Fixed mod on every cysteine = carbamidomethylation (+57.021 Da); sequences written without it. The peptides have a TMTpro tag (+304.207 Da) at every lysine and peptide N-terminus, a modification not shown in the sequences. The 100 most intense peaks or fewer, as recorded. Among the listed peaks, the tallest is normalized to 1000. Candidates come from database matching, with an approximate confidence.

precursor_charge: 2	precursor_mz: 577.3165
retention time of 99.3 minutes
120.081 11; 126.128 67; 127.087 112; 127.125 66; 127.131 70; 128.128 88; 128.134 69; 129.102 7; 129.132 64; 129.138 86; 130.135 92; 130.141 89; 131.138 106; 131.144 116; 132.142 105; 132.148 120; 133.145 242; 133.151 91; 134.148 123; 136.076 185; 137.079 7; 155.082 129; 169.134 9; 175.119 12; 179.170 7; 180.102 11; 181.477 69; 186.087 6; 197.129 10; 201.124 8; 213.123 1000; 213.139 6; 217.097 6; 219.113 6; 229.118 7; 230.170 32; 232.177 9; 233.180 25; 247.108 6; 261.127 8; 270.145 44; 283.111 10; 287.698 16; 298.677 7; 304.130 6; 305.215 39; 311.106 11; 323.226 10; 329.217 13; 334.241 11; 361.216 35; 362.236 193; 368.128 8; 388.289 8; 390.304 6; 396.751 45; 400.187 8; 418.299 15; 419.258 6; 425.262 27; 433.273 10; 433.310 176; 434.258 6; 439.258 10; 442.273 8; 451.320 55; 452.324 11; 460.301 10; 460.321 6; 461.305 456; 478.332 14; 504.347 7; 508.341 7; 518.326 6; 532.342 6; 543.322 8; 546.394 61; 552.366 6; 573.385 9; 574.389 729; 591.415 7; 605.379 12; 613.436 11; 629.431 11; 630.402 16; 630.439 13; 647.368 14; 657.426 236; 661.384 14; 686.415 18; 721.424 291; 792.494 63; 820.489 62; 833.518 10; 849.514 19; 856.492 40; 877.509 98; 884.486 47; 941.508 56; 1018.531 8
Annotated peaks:
m/z 213.123: y2
m/z 270.145: y3
m/z 362.236: b1
m/z 461.305: b2
m/z 574.389: b3
m/z 721.424: b4
m/z 884.486: b5
m/z 941.508: b6
m/z 657.426: b4-CH4SO
m/z 820.489: b5-CH4SO
m/z 877.509: b6-CH4SO
m/z 334.241: a1
m/z 433.310: a2
m/z 546.394: a3
m/z 856.492: a5
m/z 127.087: internal GP-CO
m/z 155.082: internal GP
m/z 261.127: internal LM[+15.9949]
m/z 283.111: internal M[+15.9949]Y-CO
m/z 311.106: internal M[+15.9949]Y
m/z 368.128: internal M[+15.9949]YG
m/z 136.076: immonium Y
m/z 305.215: tag ion
m/z 126.128: reporter ion
m/z 127.125: reporter ion
m/z 127.131: reporter ion
m/z 128.128: reporter ion
m/z 128.134: reporter ion
m/z 129.132: reporter ion
m/z 129.138: reporter ion
m/z 130.135: reporter ion
m/z 130.141: reporter ion
m/z 131.138: reporter ion
m/z 131.144: reporter ion
m/z 132.142: reporter ion
m/z 132.148: reporter ion
m/z 133.145: reporter ion
m/z 133.151: reporter ion
m/z 134.148: reporter ion
m/z 137.079: immonium Y 13C
ID: GVLM[+15.9949]YGPP
Confidence in the match: 0.99
Alternative assignments: none
Modifications: oxidation on M4 | Matched intensity: 87% | Cleavages seen: 6 of 7 | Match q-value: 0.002

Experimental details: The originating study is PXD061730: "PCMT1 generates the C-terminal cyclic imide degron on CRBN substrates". The study's record names Homo sapiens and Mus musculus. Recorded for this sample: run type: fraction series; material: hippocampus; tmt channels: wild type and Crbn knockout mice (4 each); fraction: 7. Enzyme used for proteolysis: trypsin. The instrument was Orbitrap Eclipse, and the fragmentation method was HCD.